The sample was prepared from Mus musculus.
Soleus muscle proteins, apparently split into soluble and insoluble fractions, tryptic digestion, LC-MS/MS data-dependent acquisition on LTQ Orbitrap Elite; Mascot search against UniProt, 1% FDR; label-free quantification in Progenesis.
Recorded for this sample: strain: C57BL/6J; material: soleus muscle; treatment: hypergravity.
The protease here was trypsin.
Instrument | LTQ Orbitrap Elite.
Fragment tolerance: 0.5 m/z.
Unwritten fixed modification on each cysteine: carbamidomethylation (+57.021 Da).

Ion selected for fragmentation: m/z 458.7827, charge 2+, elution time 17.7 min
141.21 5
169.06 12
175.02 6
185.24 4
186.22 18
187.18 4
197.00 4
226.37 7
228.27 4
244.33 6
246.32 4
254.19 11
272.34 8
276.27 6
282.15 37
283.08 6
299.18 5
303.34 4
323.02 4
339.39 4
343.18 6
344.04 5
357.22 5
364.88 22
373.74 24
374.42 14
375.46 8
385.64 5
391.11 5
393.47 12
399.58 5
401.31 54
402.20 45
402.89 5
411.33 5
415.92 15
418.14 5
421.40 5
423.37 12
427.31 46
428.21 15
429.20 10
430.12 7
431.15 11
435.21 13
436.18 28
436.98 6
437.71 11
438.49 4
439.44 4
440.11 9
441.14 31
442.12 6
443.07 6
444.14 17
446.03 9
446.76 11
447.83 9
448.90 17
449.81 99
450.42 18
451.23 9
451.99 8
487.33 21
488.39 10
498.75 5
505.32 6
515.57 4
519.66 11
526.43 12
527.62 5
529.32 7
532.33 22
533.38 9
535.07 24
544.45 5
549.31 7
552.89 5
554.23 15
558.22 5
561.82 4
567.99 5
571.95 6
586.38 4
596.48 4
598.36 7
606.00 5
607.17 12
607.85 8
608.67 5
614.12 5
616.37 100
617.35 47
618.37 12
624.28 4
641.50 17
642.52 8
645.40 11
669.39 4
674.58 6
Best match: LGTLTQKR (confidence 99%)
Elemental formula: C39H73N13O12
Theoretical neutral mass: 915.5502 Da
Precursor mass error: +0.7 ppm
Cleavages seen: 6 of 7
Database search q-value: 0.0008
Observed mass: 915.551 Da
Residues the ladder does not order: L1-G2
Explained peaks: 449.81 -> parent-H2O++; 373.74 -> y6++; 532.33 -> y4+; 645.40 -> y5+; 431.15 -> y3+; 254.19 -> b3-H2O+; 533.38 -> y4+ isotope; 175.02 -> y1+; 303.34 -> y2+